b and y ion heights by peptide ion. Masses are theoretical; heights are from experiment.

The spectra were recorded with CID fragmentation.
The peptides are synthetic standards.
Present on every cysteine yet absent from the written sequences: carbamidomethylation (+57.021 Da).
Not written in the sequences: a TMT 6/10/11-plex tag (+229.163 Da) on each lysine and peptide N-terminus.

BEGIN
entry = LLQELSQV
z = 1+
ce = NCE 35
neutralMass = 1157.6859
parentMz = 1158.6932
n M/Z Relative assignment
1 343.254 5 b1
2 456.338 15 b2
3 584.397 23 b3
4 703.362 1 y6
5 713.440 77 b4
6 816.446 3 y7
7 826.524 100 b5
8 913.556 66 b6
9 1041.614 79 b7
END

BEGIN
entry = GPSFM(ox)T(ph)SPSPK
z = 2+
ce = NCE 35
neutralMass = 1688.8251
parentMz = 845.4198
n M/Z Relative assignment
1 287.192 4 b1
2 372.726 1 y5²⁺
3 376.276 21 y1
4 384.244 1 b2
5 471.276 7 b3
6 473.328 58 y2
7 536.751 4 y7²⁺
8 560.361 15 y3
9 618.345 10 b4
10 653.801 2 y9²⁺
11 657.413 78 y4
12 702.328 11 y10²⁺
13 744.445 100 y5
14 765.380 78 b5
15 925.459 2 y6
16 946.394 4 b6
17 1033.426 4 b7
18 1072.495 2 y7
19 1130.479 4 b8
20 1217.511 13 b9
21 1219.563 5 y8
22 1306.595 2 y9
23 1314.564 7 b10
24 1403.648 4 y10
END

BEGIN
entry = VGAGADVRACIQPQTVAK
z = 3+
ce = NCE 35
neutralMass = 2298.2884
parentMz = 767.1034
n M/Z Relative assignment
1 329.239 2 b1
2 376.276 2 y1
3 447.313 3 y2
4 457.297 1 b3
5 514.319 1 b4
6 546.381 2 y3
7 585.356 1 b5
8 647.429 2 y4
9 700.383 40 b6
10 714.385 9 b12²⁺
11 750.930 1 y11²⁺
12 799.451 2 b7
13 800.464 100 y12²⁺
14 826.941 2 b14²⁺
15 872.540 7 y6
16 922.007 2 y15²⁺
17 926.999 2 b16²⁺
18 962.517 2 b17²⁺
19 986.036 10 y17²⁺
20 1427.763 1 b12
END

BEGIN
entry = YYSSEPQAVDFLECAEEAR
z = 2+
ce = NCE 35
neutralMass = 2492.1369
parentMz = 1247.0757
n M/Z Relative assignment
1 375.199 2 y3
2 393.234 11 b1
3 504.241 2 y4
4 556.297 14 b2
5 575.278 3 y5
6 643.329 20 b3
7 730.361 20 b4
8 735.309 18 y6
9 817.878 2 y14²⁺
10 859.404 92 b5
11 864.352 9 y7
12 956.456 3 b6
13 969.431 1 y17²⁺
14 977.436 12 y8
15 1084.515 14 b7
16 1124.504 92 y9
17 1155.552 18 b8
18 1239.531 1 y10
19 1254.620 6 b9
20 1338.599 12 y11
21 1369.647 52 b10
22 1409.637 13 y12
23 1516.716 6 b11
24 1537.695 2 y13
25 1629.800 6 b12
26 1634.748 100 y14
27 1758.842 9 b13
28 1763.791 8 y15
29 1850.823 9 y16
30 1918.873 2 b14
31 1937.854 11 y17
END